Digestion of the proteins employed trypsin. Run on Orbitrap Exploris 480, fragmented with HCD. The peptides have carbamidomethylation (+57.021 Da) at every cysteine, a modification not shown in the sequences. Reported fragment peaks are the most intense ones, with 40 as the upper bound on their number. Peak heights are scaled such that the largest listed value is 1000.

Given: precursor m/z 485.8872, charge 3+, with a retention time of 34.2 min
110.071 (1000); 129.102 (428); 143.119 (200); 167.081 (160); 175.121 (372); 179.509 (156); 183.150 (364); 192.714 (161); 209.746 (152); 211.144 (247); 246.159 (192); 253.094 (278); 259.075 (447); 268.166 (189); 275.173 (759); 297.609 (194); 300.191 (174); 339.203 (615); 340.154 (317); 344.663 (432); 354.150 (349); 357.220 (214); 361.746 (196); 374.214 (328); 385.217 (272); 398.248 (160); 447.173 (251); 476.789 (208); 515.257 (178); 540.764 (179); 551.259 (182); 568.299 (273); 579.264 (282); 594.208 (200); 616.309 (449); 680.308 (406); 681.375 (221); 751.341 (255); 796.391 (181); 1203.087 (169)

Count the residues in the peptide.
Peptide length = 12 residues.

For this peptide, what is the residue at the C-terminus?
Residue: arginine (R).

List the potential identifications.
1. EM[Oxidation]VM[Oxidation]HDLGHAQR | 0.99

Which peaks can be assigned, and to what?
  175.12 y1
  374.21 y3
  568.30 y5
  681.38 y6
  796.39 y7
  540.76 y9^2
  551.26 y5-NH3
  259.08 b2-H2O
  110.07 immonium H
Apparently also in the isolation window: DHGHM[Oxidation]LATGM[Oxidation]EAR (3+), giving b2 253.09, b4 447.17, b5 594.21, y6 680.31, y7 751.34